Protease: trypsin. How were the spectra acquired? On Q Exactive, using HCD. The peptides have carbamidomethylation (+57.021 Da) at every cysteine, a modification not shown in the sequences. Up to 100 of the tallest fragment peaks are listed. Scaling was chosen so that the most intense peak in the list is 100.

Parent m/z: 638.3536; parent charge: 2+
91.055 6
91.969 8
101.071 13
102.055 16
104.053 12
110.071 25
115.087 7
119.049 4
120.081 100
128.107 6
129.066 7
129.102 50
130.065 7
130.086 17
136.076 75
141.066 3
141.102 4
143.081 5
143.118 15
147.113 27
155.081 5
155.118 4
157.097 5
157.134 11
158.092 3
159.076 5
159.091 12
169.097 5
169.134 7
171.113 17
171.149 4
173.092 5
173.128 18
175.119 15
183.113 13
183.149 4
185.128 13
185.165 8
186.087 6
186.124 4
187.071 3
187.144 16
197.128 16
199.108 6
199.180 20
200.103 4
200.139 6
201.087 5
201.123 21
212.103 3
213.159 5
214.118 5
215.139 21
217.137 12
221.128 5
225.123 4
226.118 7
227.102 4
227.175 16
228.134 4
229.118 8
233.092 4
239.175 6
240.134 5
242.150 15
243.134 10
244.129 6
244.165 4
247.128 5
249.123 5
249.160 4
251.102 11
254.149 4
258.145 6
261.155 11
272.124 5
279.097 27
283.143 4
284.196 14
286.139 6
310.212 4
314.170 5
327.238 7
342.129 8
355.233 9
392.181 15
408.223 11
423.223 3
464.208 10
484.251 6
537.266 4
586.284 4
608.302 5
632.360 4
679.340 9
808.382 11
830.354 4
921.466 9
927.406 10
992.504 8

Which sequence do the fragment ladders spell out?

The neutral mass of the precursor (m/z 638.3536, 2+) is 1274.693 Da.

y series, C-terminal residue first, counted from water plus a proton (19.018):
y1 147.113: +128.095 = K
y2 261.155: +114.042 = N
y3 408.223: +147.068 = F
y4 537.266: +129.043 = E
y5 608.302: +71.036 = A
y6 679.340: +71.038 = A
y7 808.382: +129.042 = E
y8 921.466: +113.084 = L/I
y9 992.504: +71.038 = A
Between the last y ion and the whole peptide (MH+): 283.20 = a gap (residues unknown)

b series (read from the N-terminus; start 1.007, a proton):
b2 171.113: +170.106 = a gap (could be A + V, or G + L/I, in either order)
b3 284.196: +113.083 = L/I
b4 355.233: +71.037 = A

What the steps support is <170.106>LALEAAEFNK; they leave the rest open. Any L could be I.

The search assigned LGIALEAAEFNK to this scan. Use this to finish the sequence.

170.106 Da is LG, whose residues add up to 170.106.
Total: 1274.687 Da calculated, 1274.693 Da from the precursor.

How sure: 0.99
Peak identities: immonium E 102.055, immonium F 120.081, y1-H2O+ 129.102, y1-NH3+ 130.086, a2+ 143.118, y1+ 147.113, b2+ 171.113, int GIA 242.150, y2-NH3+ 244.129, y2+ 261.155, int EAA 272.124, b3+ 284.196, int ALE 314.170, a4+ 327.238, b4+ 355.233, y3+ 408.223, y4+ 537.266, y5+ 608.302, y6+ 679.340, y7+ 808.382, y8+ 921.466, y9+ 992.504